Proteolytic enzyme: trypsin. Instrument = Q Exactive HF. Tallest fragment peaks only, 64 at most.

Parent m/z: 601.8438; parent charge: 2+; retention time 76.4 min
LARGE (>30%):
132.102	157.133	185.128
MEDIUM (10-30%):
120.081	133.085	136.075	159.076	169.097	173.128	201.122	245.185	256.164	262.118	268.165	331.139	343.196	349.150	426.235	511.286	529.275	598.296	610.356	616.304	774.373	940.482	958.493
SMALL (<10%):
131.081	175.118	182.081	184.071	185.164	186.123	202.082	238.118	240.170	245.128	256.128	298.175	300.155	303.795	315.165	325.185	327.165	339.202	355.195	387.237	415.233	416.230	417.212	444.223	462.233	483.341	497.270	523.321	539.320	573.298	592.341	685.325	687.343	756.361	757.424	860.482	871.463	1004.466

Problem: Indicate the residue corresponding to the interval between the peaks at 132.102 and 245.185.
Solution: The separation is 113.083, consistent with leucine or isoleucine (L/I) at residue mass 113.084.

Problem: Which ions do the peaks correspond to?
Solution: 132.102: y1; 245.185: y2; 860.482: y8; 185.128: b2; 256.164: b3; 343.196: b4; 511.286: b6; 610.356: b7; 757.424: b8; 871.463: b9; 958.493: b10; 325.185: b4-H2O; 592.341: b7-H2O; 940.482: b10-H2O; 157.133: a2; 131.081: internal AS-CO; 159.076: internal AS; 169.097: internal PA; 173.128: internal SL-CO; 184.071: internal NS-H2O; 201.122: internal SL; 202.082: internal NS; 238.118: internal ASP-H2O; 256.128: internal ASP; 262.118: internal FN; 268.165: internal PAV; 315.165: internal NSL; 327.165: internal ASPA; 331.139: internal FNS-H2O; 349.150: internal FNS; 355.195: internal SPAV; 415.233: internal PAVF; 462.233: internal FNSL; 529.275: internal PAVFN; 616.304: internal PAVFNS; 120.081: immonium F

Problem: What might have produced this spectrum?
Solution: AIASPAVFNSLL
Match probability: 99%
Runners-up: nothing close

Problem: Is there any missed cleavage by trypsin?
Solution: None were missed.

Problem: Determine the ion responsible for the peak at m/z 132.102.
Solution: The peak at m/z 132.102 comes from y1, that is, the last residue (L), charge 1+.